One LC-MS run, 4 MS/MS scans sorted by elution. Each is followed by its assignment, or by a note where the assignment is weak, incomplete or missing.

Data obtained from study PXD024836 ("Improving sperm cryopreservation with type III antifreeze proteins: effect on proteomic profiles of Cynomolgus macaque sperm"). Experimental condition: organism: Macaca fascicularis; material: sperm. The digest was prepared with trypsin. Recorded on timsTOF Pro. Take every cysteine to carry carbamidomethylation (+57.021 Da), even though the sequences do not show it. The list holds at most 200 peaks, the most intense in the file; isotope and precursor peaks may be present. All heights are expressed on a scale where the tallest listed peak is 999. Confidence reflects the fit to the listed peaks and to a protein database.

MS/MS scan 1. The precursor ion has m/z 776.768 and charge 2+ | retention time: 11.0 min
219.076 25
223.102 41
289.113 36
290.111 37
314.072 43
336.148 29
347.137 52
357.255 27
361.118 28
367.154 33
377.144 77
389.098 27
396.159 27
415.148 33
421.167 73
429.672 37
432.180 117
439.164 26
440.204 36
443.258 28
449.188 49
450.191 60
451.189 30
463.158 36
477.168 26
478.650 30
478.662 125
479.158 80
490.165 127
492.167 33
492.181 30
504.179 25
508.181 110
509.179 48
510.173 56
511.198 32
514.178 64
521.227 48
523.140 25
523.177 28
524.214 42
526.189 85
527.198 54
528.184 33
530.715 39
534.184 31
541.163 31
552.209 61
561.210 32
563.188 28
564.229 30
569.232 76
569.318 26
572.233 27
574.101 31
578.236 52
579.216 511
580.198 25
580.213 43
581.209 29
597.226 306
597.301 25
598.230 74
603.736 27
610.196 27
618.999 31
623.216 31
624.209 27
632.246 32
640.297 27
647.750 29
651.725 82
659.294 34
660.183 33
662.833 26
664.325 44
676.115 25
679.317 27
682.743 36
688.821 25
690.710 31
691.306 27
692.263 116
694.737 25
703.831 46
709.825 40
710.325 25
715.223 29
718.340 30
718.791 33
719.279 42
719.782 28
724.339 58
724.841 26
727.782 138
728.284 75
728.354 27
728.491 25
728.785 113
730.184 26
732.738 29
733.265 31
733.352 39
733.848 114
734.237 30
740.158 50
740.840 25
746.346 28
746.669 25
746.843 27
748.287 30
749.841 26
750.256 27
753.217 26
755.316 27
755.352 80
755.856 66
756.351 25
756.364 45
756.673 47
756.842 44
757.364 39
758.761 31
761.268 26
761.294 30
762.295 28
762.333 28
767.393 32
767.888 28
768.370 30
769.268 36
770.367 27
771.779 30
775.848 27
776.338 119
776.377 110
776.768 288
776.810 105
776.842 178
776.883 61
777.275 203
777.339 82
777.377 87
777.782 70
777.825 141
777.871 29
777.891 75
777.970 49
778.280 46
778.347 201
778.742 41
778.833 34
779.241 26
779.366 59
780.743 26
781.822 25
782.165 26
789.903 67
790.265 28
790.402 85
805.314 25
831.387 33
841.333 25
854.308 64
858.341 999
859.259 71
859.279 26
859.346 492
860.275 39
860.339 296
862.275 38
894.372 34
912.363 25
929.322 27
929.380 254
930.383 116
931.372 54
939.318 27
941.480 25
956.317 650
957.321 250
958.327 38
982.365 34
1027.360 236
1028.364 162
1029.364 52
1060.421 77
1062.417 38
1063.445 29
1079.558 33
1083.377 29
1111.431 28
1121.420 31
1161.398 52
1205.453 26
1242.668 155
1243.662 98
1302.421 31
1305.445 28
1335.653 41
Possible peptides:
#1 SYGSMAPS(ph)NENCR 99%
Calculated mass: 1551.5483 Da
Observed mass: 1551.521 Da
Fragment assignments:
219.076 → int SM
223.102 → a2
290.111 → b3-H2O
377.144 → b4-H2O
429.672 → y7-H3PO4²⁺
449.188 → y3
478.662 → y7²⁺
508.181 → b5-H2O
514.178 → y8²⁺
526.189 → b5
530.715 → y9-H3PO4²⁺
561.210 → y4-NH3
569.232 → a6
578.236 → y4
579.216 → b6-H2O
597.226 → b6
598.230 → b6+i
623.216 → y10²⁺
651.725 → y11²⁺
692.263 → y5
727.782 → precursor-H3PO4²⁺
728.284 → precursor-H3PO4²⁺+i
728.785 → precursor-H3PO4²⁺+2i
733.265 → y12²⁺
761.294 → y6-H3PO4
762.295 → y6-H3PO4+i
776.768 → precursor²⁺
858.341 → y7-H3PO4
859.259 → y6
859.346 → y7-H3PO4+i
929.380 → y8-H3PO4
930.383 → y8-H3PO4+i
956.317 → y7
957.321 → y7+i
958.327 → y7+2i
1027.360 → y8
1028.364 → y8+i
1029.364 → y8+2i
1060.421 → y9-H3PO4

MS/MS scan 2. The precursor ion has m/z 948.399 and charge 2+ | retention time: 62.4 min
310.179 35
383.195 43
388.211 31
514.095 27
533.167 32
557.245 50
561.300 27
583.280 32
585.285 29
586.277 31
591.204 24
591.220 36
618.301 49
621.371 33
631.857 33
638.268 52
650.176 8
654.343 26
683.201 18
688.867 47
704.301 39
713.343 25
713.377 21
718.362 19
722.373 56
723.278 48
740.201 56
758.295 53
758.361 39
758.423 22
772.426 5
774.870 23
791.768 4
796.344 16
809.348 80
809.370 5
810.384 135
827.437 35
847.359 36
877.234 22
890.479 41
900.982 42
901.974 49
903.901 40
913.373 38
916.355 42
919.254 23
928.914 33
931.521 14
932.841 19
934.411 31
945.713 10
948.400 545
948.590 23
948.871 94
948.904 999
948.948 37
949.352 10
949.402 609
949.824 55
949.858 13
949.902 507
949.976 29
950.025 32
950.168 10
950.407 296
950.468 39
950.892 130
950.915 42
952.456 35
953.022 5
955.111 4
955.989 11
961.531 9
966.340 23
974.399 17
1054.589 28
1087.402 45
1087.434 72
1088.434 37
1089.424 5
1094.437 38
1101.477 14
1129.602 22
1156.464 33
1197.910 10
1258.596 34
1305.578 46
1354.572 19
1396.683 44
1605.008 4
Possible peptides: no confident match
Observed mass: 1894.783 Da

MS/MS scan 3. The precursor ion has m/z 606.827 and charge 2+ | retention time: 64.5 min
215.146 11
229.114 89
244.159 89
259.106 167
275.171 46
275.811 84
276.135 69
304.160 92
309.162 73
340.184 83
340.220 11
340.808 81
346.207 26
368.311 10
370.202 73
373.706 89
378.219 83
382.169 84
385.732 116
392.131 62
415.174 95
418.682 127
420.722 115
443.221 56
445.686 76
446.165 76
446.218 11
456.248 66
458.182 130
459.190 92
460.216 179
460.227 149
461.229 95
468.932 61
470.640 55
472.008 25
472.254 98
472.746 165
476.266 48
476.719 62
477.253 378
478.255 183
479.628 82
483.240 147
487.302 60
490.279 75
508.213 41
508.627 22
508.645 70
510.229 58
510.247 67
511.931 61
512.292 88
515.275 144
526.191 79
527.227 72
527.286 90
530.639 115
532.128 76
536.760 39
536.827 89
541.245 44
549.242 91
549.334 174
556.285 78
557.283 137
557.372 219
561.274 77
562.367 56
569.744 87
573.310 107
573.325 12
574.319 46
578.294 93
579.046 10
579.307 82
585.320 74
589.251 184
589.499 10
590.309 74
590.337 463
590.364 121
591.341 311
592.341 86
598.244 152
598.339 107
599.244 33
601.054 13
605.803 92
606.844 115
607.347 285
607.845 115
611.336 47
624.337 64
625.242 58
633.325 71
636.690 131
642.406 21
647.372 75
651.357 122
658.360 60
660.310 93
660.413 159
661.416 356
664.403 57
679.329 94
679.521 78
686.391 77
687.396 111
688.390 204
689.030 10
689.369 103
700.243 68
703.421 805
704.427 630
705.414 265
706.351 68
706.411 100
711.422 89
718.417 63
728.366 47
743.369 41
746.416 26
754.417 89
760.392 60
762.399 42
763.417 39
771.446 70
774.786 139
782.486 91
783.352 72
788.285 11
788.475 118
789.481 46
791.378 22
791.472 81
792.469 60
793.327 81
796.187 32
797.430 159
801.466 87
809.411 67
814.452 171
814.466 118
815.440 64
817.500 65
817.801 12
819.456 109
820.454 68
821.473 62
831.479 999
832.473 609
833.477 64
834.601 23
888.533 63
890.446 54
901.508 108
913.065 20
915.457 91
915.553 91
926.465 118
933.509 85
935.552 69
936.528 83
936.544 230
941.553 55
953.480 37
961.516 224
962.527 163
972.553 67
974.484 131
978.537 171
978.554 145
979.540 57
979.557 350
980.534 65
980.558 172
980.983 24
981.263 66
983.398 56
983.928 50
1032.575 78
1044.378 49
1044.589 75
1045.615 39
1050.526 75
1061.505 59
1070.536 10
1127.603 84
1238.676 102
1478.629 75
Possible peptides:
#1 SFFQLLMK(carb)R 90%
Calculated mass: 1211.6485 Da
Observed mass: 1211.639 Da
Fragment assignments:
382.169 → b3
460.227 → y3-NH3
461.229 → y3-NH3+i
477.253 → y3
478.255 → y3+i
510.229 → b4
573.310 → y4-NH3
574.319 → y4-NH3+i
590.337 → y4
591.341 → y4+i
592.341 → y4+2i
686.391 → y5-NH3
703.421 → y5
704.427 → y5+i
814.452 → y6-NH3
831.479 → y6
961.516 → y7-NH3
962.527 → y7-NH3+i
978.554 → y7

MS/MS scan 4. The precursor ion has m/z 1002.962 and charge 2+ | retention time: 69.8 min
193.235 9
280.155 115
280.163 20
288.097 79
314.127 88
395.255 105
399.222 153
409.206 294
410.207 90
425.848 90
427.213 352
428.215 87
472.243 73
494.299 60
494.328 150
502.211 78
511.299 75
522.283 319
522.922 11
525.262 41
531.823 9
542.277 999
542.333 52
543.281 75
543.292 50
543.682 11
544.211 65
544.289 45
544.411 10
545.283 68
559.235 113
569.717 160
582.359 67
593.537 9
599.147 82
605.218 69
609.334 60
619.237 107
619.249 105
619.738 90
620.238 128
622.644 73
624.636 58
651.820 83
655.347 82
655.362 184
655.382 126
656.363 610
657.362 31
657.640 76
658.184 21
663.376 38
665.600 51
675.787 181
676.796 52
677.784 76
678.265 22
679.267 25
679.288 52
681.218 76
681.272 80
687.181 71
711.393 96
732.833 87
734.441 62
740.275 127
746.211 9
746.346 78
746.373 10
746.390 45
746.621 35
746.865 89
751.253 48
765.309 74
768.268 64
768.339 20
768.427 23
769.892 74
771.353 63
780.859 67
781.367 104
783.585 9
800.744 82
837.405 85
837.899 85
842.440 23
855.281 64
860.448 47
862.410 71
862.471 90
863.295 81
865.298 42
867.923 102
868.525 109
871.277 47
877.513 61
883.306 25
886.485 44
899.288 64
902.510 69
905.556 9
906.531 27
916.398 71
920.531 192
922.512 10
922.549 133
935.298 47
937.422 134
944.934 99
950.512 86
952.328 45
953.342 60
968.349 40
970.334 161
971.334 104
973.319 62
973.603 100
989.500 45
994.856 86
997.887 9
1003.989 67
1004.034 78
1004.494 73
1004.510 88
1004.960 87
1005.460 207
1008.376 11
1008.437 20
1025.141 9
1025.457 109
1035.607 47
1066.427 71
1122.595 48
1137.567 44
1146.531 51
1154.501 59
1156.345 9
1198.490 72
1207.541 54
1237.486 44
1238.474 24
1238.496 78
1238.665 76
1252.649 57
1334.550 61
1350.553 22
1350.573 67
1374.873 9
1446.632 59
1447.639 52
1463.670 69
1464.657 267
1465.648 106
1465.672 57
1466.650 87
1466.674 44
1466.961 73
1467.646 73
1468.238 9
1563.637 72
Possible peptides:
#1 NAVCCYN(deam)SPAVILPISEP 80%
Observed mass: 2003.909 Da
Fragment assignments:
314.127 → y3-H2O
427.213 → y4-H2O
428.215 → y4-H2O+i
494.328 → int PAVIL
542.277 → y5
543.281 → y5+i
605.218 → b5
655.362 → y6
751.253 → b6-NH3
768.268 → b6
865.298 → b7-H2O
883.306 → b7
920.531 → y9-H2O
952.328 → b8-H2O
970.334 → b8
971.334 → b8+i
1035.607 → y10
1237.486 → b11
1350.573 → b12
1446.632 → b13-NH3
1447.639 → b13-NH3+i
1463.670 → b13